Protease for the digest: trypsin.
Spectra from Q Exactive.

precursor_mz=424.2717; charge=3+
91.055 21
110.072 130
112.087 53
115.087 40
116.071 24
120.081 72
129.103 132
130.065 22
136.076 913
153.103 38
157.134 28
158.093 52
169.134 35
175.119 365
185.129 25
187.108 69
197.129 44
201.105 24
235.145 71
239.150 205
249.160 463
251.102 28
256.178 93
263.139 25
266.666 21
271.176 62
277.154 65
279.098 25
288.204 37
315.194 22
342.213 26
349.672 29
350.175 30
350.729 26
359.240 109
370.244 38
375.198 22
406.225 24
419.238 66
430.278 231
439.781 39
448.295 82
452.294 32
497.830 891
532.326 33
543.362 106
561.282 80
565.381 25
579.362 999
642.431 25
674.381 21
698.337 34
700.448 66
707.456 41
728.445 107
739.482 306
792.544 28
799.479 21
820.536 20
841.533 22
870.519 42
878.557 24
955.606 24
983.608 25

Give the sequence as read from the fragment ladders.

Precursor record: m/z 424.2717 | charge 3+ | neutral mass 1269.793 Da.

y series, reading in from the C-terminus, initial value water plus a proton (19.018):
y1 175.119: +156.101 = R
y2 288.204: +113.085 = L/I
y3 359.240: +71.036 = A
y4 430.278: +71.038 = A
y5 543.362: +113.084 = L/I
y6 642.431: +99.069 = V
y7 739.482: +97.051 = P
From the last y ion to the whole peptide (MH+): 531.32 = a gap that this step does not resolve

The b ladder begins at 1.007 (a proton) and is read from the N-terminus:
b2 277.154: +276.147 = maybe L/I + Y; order not shown
b4 532.326: +255.172 = maybe R + V; order not shown
b6 728.445: +196.119 = maybe P + V; order not shown
b7 841.533: +113.088 = L/I
b9 983.608: +142.075 = possibly A + A
Step from the last b ion to MH+ less water: 269.18 = maybe L/I + R; order not shown

Partial sequence: <276.147><255.172>PVLAALR. Each L may be isoleucine.

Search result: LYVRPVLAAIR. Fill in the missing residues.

LY accounts for the 276.147 gap (calc. 276.147).
VR accounts for the 255.172 gap (calc. 255.170).
Whole peptide: calculated 1269.792 Da, measured 1269.793.

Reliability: confident, 99%
Peak labels: 112.087: immonium R-17; 136.076: immonium Y; 157.134: internal LA-28; 158.093: y1-17; 169.134: internal PV-28; 175.119: y1; 185.129: internal LA; 197.129: internal PV; 235.145: internal YV-28; 249.160: a2; 256.178: internal VR; 263.139: internal YV; 266.666: b4^2; 271.176: y2-17; 277.154: b2; 288.204: y2; 315.194: b5^2; 342.213: y3-17; 359.240: y3; 370.244: y7^2; 419.238: internal YVR; 430.278: y4; 439.781: y8-17^2; 448.295: y8^2; 497.830: y9^2; 532.326: b4; 543.362: y5; 579.362: y10^2; 642.431: y6; 700.448: a6; 728.445: b6; 739.482: y7; 841.533: b7; 878.557: y8-17; 955.606: a9; 983.608: b9